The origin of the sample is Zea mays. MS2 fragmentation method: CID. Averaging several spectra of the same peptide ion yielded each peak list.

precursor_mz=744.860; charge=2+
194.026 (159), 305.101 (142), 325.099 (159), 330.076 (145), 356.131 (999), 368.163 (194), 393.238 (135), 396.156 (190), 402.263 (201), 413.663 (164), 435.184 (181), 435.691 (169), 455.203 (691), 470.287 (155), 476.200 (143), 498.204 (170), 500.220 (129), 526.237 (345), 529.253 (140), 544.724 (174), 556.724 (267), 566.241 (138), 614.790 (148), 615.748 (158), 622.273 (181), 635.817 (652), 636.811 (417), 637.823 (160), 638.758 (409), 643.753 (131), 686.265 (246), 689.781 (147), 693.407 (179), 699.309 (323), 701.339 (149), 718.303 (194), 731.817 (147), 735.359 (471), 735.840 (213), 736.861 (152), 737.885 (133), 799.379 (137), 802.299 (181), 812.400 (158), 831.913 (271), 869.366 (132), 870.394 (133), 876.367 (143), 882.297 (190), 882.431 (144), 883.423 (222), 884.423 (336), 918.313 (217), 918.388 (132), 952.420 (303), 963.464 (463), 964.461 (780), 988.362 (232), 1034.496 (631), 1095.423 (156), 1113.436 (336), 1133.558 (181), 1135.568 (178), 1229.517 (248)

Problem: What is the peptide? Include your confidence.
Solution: SMHVAC[Carbamidomethyl]AC[Carbamidomethyl]AVAALK, confident, 99%

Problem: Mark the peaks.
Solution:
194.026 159 none
305.101 142 none
325.099 159 none
330.076 145 none
356.131 999 b3+
368.163 194 none
393.238 135 none
396.156 190 none
402.263 201 y4+
413.663 164 none
435.184 181 none
435.691 169 none
455.203 691 b4+
470.287 155 none
476.200 143 none
498.204 170 none
500.220 129 none
526.237 345 b5+
529.253 140 none
544.724 174 none
556.724 267 none
566.241 138 none
614.790 148 none
615.748 158 none
622.273 181 none
635.817 652 y12++
636.811 417 none
637.823 160 none
638.758 409 none
643.753 131 none
686.265 246 b6+
689.781 147 none
693.407 179 none
699.309 323 none
701.339 149 y13++
718.303 194 none
731.817 147 none
735.359 471 none
735.840 213 precursor-H2O++
736.861 152 none
737.885 133 none
799.379 137 none
802.299 181 none
812.400 158 none
831.913 271 none
869.366 132 none
870.394 133 none
876.367 143 none
882.297 190 none
882.431 144 none
883.423 222 none
884.423 336 none
918.313 217 none
918.388 132 none
952.420 303 none
963.464 463 y9+
964.461 780 none
988.362 232 b9+
1034.496 631 y10+
1095.423 156 none
1113.436 336 none
1133.558 181 y11+
1135.568 178 none
1229.517 248 b12+

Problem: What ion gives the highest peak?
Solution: The identity of the m/z 356.131 peak is b3+: the first 3 residues (SMH), charge 1+.

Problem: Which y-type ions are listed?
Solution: y4, y9, y10, y11, y12 and y13.

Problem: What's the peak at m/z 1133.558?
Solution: The peak at m/z 1133.558 is the ion y11+, which here means the last 11 residues (VACACAVAALK), charge 1+.